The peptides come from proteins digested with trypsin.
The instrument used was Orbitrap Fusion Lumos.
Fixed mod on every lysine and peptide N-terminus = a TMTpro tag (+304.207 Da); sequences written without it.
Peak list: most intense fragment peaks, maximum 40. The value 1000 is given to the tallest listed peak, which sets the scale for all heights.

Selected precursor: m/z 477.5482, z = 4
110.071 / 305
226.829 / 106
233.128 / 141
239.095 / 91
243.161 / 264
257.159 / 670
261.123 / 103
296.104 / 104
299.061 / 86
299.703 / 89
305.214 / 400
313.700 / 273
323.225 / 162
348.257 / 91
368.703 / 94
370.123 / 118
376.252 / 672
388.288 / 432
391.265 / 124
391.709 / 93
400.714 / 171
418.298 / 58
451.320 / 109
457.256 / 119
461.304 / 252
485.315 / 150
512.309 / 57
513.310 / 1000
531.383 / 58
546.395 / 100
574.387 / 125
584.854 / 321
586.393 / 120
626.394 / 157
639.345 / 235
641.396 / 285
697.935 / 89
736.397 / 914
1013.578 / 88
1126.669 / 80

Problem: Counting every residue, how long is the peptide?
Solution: 11 residues in total.

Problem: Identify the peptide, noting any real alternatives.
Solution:
1. AHLLKPYLTSR - near certain, 99%

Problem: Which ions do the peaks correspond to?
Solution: imm(H) 110.071; int. PY-CO 233.128; b2++ 257.159; int. PY 261.123; cleaved tag 305.214; b3++ 313.700; a1 348.257; y6++ 368.703; b1 376.252; b5+++ 391.265; a2 485.315; b2 513.310; int. LK 546.395; y7++ 584.854; b5++ 586.393; b3 626.394; y5 639.345; y8++ 641.396; y9++ 697.935; y6 736.397

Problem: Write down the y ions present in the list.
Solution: y5, y6, y7, y8 and y9.

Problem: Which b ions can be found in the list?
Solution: b1, b2, b3 and b5.